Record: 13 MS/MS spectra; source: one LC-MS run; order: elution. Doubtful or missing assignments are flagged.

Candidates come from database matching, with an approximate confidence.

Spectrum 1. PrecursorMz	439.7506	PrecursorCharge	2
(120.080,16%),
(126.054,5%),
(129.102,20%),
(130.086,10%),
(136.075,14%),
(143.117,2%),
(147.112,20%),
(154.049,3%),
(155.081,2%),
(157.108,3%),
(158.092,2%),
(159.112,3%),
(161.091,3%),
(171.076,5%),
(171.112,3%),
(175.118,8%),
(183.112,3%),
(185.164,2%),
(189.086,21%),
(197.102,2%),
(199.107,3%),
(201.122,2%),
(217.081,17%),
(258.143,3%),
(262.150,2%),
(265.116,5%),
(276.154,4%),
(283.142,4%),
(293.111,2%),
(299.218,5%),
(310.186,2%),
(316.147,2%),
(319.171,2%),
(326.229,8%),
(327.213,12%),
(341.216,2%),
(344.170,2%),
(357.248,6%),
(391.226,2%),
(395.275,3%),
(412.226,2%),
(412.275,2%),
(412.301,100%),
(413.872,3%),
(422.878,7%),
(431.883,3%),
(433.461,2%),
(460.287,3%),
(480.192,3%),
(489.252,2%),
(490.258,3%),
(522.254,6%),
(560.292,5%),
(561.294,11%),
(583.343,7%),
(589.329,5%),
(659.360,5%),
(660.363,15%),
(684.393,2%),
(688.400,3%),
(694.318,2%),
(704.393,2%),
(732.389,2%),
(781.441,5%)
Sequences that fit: no reliable match

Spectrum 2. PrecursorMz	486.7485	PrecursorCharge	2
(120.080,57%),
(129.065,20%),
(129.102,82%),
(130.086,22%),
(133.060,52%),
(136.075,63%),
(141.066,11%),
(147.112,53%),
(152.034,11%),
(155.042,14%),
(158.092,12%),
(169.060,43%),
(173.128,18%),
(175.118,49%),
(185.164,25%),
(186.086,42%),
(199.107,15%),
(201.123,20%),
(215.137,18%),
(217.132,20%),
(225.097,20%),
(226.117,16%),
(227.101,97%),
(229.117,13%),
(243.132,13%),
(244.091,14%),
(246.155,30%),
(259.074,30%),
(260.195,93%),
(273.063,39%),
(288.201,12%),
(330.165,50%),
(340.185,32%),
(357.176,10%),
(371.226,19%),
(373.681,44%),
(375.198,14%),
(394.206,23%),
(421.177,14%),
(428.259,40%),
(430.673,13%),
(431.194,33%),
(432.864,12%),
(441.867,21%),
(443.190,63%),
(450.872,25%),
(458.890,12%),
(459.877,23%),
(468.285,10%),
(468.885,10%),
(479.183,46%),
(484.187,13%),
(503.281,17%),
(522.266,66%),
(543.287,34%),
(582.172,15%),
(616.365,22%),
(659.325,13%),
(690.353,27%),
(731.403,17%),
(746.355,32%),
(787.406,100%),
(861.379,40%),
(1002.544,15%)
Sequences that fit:
#1 GQPFDVGPR 0.85
Assigned peaks: {"175.118": "y1", "428.259": "y4", "543.287": "y5", "690.353": "y6", "787.406": "y7", "394.206": "y7^2+", "186.086": "b2", "169.060": "b2-NH3", "158.092": "a2", "120.080": "imm(F)"}

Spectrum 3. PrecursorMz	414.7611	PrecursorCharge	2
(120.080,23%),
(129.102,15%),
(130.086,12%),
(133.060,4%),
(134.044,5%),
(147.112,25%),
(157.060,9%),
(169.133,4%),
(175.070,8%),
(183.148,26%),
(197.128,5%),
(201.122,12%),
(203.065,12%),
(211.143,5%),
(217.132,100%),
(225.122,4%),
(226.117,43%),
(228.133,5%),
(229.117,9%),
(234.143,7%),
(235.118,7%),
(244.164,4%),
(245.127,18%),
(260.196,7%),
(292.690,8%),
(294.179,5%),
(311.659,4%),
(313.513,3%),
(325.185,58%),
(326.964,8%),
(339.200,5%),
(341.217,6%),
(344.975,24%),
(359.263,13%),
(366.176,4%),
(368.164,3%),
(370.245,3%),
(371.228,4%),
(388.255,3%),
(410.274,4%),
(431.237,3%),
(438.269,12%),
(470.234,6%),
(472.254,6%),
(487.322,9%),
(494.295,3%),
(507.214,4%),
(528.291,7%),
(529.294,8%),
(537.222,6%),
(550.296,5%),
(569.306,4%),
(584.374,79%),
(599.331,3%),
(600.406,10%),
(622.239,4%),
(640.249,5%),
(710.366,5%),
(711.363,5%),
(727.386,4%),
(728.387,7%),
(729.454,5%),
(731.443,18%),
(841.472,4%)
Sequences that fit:
#1 VELVQLK 0.90
Assigned peaks: {"147.112": "y1", "260.196": "y2", "388.255": "y3", "487.322": "y4", "244.164": "y4^2+", "600.406": "y5", "729.454": "y6", "229.117": "b2", "129.102": "y1-H2O", "130.086": "y1-NH3", "370.245": "y3-H2O", "371.228": "y3-NH3", "201.122": "a2"}
Probable second peptide in the scan: SDVPIQAPHFK (3+), giving b2 203.065, y2 294.179, y3 431.237, y4 528.291, y5 599.331, b7 711.363, y6 727.386

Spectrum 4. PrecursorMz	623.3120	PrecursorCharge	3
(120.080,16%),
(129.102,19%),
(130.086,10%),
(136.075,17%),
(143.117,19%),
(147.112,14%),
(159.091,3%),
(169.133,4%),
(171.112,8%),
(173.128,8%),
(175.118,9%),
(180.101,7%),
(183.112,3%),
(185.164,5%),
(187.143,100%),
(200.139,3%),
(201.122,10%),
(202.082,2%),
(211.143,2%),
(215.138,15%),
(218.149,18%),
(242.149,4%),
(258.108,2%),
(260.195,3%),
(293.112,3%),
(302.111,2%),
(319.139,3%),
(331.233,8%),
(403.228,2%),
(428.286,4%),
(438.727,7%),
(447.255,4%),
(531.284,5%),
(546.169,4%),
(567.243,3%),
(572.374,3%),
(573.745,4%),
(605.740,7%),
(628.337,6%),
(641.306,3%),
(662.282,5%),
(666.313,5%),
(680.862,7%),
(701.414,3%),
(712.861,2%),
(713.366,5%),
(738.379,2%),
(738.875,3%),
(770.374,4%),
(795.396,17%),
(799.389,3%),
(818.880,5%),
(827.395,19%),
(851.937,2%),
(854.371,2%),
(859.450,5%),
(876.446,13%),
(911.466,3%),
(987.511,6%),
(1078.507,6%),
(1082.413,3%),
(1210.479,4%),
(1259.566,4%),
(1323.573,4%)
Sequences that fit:
#1 TLNDM[Oxidation]RQEYEQLIAK 0.95
Assigned peaks: {"147.112": "y1", "218.149": "y2", "331.233": "y3", "572.374": "y5", "701.414": "y6", "712.861": "y11^2+", "770.374": "y12^2+", "827.395": "y13^2+", "215.138": "b2", "129.102": "y1-H2O", "130.086": "y1-NH3", "200.139": "y2-H2O", "201.122": "y2-NH3", "680.862": "y11-CH4SO^2+", "738.379": "y12-CH4SO^2+", "795.396": "y13-CH4SO^2+", "818.880": "y13-NH3^2+", "187.143": "a2", "242.149": "internal QL", "258.108": "internal QE", "293.112": "internal EY", "136.075": "imm(Y)", "738.875": "y12-CH4SO^2+ isotope"}

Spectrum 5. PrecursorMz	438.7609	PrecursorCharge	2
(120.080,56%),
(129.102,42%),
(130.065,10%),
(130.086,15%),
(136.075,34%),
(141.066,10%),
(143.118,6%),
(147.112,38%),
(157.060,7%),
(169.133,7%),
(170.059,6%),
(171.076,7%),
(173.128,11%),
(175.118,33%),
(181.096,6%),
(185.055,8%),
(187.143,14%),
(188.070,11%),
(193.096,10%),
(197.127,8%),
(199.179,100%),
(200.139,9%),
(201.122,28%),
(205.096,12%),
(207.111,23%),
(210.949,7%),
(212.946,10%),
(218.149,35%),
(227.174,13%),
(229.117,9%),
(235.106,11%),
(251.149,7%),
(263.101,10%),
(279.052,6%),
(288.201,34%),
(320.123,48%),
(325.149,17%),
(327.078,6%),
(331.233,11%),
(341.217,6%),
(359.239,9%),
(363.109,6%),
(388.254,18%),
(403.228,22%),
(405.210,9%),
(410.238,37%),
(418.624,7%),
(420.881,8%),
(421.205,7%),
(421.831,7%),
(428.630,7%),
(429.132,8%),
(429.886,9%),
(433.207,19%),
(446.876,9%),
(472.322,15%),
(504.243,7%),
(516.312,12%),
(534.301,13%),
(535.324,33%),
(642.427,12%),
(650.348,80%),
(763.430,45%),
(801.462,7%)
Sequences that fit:
#1 LLDFLQK 0.80
Assigned peaks: {"147.112": "y1", "388.254": "y3", "535.324": "y4", "650.348": "y5", "763.430": "y6", "227.174": "b2", "129.102": "y1-H2O", "130.086": "y1-NH3", "199.179": "a2", "504.243": "internal DFLQ", "120.080": "imm(F)"}

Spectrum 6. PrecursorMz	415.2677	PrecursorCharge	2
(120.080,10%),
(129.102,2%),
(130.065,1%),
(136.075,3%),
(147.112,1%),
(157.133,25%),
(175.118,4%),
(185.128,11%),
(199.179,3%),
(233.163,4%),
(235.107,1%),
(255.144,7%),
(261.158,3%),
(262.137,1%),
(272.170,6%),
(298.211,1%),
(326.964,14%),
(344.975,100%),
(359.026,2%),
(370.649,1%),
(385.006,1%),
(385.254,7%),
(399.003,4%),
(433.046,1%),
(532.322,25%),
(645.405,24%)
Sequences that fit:
#1 ALLFIPR 0.90
Assigned peaks: {"175.118": "y1", "272.170": "y2", "385.254": "y3", "532.322": "y4", "645.405": "y5", "185.128": "b2", "298.211": "b3", "255.144": "y2-NH3", "157.133": "a2", "233.163": "internal LF-CO", "261.158": "internal LF", "120.080": "imm(F)"}

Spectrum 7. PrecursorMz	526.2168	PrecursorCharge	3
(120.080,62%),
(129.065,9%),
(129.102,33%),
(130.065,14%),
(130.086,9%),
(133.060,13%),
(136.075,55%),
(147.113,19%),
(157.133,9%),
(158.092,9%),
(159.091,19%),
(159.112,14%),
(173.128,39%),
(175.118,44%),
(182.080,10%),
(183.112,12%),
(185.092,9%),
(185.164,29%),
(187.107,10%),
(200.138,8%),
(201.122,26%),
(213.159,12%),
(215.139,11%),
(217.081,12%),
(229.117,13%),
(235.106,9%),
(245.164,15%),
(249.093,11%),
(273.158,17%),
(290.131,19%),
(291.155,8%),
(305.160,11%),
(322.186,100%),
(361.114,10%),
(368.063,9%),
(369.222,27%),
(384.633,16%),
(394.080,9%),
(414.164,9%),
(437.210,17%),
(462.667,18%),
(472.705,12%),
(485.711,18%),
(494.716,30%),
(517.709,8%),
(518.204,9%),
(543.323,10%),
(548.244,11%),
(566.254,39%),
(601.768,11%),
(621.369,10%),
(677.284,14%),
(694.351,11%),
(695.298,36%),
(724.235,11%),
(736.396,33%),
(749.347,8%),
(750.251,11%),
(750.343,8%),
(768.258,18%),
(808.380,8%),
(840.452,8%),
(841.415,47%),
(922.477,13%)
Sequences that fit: none found

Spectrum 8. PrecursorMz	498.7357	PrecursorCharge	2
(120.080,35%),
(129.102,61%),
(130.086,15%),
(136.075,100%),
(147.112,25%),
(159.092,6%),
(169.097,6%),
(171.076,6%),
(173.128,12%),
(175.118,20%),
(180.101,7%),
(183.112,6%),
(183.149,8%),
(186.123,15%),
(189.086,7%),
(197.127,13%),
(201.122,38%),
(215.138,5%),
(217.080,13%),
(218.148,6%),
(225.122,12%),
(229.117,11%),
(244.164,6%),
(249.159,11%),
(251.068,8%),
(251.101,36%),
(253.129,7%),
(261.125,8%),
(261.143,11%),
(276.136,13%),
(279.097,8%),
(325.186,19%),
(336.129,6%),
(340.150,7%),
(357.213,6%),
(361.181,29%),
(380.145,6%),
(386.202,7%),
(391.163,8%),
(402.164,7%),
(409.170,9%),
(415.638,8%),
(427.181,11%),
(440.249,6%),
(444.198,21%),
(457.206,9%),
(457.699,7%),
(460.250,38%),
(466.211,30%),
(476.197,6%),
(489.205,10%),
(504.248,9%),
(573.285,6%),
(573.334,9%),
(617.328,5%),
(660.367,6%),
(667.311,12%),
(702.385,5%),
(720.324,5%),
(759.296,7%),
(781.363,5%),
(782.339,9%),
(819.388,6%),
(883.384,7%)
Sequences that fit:
#1 DITYEPMK 0.70
Assigned peaks: {"147.112": "y1", "504.248": "y4", "667.311": "y5", "229.117": "b2", "129.102": "y1-H2O", "130.086": "y1-NH3", "261.125": "y2-NH3", "201.122": "a2", "136.075": "imm(Y)"}

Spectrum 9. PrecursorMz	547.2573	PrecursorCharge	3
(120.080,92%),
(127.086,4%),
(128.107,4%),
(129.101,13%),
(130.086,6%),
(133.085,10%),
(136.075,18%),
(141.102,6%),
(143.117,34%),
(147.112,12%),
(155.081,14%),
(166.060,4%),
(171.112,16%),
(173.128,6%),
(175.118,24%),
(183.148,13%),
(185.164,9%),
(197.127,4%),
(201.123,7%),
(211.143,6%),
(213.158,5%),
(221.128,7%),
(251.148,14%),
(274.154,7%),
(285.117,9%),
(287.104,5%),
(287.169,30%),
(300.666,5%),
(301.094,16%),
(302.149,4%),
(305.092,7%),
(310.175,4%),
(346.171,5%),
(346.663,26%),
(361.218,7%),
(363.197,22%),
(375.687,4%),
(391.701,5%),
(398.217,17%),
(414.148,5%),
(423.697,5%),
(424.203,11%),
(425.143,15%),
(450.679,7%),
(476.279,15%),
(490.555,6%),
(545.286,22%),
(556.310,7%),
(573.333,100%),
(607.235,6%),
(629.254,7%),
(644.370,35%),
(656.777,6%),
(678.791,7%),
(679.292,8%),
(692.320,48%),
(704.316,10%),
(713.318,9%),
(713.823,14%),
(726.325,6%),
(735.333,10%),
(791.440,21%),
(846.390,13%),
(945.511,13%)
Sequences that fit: no peptide assigned

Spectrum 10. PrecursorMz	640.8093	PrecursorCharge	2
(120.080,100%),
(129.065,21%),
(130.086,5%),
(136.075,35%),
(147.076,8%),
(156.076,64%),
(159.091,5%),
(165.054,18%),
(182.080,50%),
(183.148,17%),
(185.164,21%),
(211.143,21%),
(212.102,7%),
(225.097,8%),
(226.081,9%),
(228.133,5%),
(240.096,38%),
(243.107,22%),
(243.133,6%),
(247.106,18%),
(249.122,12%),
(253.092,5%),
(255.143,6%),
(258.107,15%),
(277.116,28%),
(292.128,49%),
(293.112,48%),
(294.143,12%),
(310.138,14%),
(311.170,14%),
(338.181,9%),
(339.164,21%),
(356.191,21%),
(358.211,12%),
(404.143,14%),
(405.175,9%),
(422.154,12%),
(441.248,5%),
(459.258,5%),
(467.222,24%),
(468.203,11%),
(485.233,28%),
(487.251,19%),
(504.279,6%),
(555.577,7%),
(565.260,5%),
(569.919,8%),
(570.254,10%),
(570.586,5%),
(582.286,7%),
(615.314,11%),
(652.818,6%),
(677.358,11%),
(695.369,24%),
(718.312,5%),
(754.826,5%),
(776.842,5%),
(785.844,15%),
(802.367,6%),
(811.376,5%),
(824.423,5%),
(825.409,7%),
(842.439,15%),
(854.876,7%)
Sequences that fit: unassigned

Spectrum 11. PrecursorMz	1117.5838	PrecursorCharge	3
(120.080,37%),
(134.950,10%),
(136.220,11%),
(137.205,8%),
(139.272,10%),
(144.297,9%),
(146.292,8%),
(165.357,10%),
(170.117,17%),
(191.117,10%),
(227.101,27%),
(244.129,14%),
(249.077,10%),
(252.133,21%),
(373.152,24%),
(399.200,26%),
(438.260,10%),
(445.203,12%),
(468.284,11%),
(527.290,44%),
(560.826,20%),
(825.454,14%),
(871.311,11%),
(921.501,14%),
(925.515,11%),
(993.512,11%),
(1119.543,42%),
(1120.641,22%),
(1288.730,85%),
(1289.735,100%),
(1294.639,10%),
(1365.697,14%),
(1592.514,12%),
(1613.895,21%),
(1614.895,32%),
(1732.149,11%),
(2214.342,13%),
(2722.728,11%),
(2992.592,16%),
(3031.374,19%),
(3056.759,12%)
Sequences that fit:
#1 EPAFPELKPNLEPM[Oxidation]QPEVPAPVVGLQPPASR 0.90
Assigned peaks: {"527.290": "y5", "825.454": "y8", "1120.641": "y11", "560.826": "y11^2+", "1288.730": "y13", "1613.895": "y16", "227.101": "b2", "445.203": "b4", "1365.697": "b12", "373.152": "internal PM[Oxidation]Q", "120.080": "imm(F)", "1289.735": "y13 isotope", "1614.895": "y16 isotope"}

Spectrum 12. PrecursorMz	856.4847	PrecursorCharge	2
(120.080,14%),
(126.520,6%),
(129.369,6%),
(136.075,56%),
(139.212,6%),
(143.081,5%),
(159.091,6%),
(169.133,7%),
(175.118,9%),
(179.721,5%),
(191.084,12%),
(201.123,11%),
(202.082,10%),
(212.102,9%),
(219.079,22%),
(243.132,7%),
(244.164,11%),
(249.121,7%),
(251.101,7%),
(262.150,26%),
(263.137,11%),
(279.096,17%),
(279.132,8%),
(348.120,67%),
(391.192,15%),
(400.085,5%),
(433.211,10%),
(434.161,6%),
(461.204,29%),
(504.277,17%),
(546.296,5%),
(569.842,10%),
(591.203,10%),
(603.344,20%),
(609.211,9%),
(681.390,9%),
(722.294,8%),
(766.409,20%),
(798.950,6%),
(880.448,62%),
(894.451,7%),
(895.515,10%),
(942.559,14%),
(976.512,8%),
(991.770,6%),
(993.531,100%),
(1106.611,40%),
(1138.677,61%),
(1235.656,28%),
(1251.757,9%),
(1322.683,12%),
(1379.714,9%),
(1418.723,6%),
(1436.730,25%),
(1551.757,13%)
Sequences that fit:
#1 SMEILPVGTLNVTLPK 0.85
Assigned peaks: {"244.164": "y2", "942.559": "y9", "1138.677": "y11", "569.842": "y11^2+", "1251.757": "y12", "219.079": "b2", "348.120": "b3", "461.204": "b4", "191.084": "a2", "433.211": "a4"}

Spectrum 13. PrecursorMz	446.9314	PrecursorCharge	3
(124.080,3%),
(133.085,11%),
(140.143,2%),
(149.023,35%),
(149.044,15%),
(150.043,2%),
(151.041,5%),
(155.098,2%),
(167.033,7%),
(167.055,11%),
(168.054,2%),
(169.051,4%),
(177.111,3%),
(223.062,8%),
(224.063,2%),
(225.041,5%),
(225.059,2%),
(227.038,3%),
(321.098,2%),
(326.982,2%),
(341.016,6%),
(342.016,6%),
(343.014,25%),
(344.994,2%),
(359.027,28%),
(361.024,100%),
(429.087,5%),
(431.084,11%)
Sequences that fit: unidentified

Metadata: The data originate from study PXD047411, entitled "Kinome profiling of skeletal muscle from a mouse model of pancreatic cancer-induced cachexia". Organism: Mus musculus. The sample: strain: C57BL/6J; material: quadriceps muscle; extract: multiplexed kinase inhibitor bead enrichment. The protease here was trypsin. Mass spectrometer: Q Exactive HF. Fragmentation method: HCD.